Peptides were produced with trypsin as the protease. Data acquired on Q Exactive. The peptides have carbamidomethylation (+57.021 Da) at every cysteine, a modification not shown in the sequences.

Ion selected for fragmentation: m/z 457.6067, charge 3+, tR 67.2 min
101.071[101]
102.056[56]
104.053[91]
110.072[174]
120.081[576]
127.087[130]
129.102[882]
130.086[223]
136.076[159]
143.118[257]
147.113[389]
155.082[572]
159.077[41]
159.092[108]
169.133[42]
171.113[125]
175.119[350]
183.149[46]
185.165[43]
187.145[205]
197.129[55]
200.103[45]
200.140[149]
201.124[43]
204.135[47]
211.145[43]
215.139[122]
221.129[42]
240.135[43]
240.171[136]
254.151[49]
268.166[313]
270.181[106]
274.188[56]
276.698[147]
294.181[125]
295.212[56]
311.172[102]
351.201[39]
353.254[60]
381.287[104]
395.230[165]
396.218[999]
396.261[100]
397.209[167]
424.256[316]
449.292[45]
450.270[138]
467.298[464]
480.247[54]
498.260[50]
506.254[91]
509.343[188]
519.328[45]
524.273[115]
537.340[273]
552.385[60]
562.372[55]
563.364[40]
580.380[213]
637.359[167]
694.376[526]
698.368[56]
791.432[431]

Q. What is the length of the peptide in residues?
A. It has 13 residues.

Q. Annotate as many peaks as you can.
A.
396.218  y7++
129.102  y1-H2O
120.081  imm(F)
155.082  internal PG
694.376  y6
467.298  b5
791.432  y7
147.113  y1
268.166  internal LPG
143.118  internal GI-CO
130.086  y1-NH3
580.380  b6
397.209  internal PGIE
637.359  y5
395.230  y3
200.140  b2
450.270  b5-NH3
127.087  internal PG-CO
294.181  y2
171.113  internal GI
524.273  y4
396.261  internal KLPG
552.385  a6
102.056  imm(E)
295.212  b3-H2O
197.129  b4-NH3++
562.372  b6-H2O
498.260  internal PGIET
183.149  internal LP-CO
449.292  b5-H2O
211.145  internal LP

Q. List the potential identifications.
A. AKLPGIPGIETFK (very strong, 99%)